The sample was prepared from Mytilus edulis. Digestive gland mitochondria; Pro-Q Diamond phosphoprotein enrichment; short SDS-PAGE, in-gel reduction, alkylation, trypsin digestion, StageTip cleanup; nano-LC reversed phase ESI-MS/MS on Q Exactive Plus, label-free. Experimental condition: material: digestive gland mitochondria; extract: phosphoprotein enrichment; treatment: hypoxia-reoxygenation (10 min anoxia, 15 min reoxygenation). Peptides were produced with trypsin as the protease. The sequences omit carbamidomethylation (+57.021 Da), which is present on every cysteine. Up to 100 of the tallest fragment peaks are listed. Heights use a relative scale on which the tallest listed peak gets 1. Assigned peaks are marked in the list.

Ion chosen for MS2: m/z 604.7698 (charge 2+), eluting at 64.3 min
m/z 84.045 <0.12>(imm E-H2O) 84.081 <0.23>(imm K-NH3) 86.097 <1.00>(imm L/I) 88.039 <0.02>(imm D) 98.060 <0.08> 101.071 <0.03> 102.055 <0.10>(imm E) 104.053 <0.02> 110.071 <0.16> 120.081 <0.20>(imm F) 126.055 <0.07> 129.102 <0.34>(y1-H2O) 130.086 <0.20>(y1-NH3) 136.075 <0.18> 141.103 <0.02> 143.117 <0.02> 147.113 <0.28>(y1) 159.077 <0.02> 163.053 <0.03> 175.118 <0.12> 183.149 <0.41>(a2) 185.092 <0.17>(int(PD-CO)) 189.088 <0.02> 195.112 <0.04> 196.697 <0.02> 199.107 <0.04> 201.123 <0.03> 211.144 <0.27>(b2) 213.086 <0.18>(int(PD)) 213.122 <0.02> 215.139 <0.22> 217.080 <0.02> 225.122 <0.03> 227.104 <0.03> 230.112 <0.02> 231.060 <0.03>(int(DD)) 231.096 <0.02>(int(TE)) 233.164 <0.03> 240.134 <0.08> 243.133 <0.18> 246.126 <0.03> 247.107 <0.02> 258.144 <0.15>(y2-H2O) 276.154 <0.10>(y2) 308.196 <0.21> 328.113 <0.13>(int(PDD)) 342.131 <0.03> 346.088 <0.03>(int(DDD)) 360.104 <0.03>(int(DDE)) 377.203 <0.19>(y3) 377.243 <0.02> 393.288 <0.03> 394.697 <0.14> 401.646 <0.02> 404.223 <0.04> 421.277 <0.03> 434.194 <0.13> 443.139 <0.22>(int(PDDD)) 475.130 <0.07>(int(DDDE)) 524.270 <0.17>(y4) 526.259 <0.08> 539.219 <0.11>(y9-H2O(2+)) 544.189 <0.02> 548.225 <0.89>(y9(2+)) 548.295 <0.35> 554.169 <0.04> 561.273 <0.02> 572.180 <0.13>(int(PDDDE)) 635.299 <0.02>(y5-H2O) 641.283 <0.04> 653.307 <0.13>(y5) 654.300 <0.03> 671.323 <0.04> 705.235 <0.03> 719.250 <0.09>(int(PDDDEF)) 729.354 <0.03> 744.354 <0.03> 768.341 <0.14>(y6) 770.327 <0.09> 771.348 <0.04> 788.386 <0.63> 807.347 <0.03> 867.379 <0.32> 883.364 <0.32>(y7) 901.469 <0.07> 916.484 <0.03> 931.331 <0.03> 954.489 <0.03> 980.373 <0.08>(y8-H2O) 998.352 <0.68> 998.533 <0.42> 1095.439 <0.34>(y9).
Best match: LPDDDEFTEK [high]
Modified residues: none
Precursor error: +0.5 ppm
Share of listed intensity explained: 56%
Bond coverage: 9 of 9
Observed mass: 1207.525 Da
Order not fixed by the main ion series: none
Looks chimeric with: LPPLPGTETQR [z=2] - y1 = 175.118 | b3 = 308.196 | y3 = 404.223 | b4 = 421.277 | y7 = 788.386 | y8 = 901.469